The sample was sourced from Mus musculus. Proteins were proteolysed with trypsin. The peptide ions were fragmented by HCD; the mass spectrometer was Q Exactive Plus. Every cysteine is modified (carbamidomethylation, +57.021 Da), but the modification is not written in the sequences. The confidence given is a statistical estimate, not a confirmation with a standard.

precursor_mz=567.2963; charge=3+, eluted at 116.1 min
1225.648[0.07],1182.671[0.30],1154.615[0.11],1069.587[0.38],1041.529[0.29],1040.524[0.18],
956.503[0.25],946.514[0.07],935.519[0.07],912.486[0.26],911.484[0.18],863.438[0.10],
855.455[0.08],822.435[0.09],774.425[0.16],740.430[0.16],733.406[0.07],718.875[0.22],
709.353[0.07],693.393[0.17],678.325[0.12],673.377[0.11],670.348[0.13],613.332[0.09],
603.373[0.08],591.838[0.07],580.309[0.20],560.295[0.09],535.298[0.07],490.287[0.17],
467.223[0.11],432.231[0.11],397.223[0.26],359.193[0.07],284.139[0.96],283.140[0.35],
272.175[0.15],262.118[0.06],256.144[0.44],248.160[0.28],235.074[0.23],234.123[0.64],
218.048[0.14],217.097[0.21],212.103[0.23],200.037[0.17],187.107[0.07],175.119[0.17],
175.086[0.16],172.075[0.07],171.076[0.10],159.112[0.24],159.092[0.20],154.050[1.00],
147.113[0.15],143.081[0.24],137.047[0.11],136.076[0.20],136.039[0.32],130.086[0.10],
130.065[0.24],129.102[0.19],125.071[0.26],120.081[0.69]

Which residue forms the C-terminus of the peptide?
K, that is, lysine.

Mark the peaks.
- 129.102: y1-H2O
- 130.086: y1-NH3
- 147.113: y1
- 159.092: imm. W
- 171.076: b2-CH4SO
- 235.074: b2
- 248.160: y2
- 359.193: y3-H2O
- 490.287: y4
- 535.298: y9 2+
- 591.838: y10 2+
- 603.373: y5
- 733.406: y12 2+
- 740.430: y6
- 855.455: y7
- 956.503: y8
- 1069.587: y9
- 1182.671: y10

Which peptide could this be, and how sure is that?
SM[Oxidation]PWILTDHILETK (99%)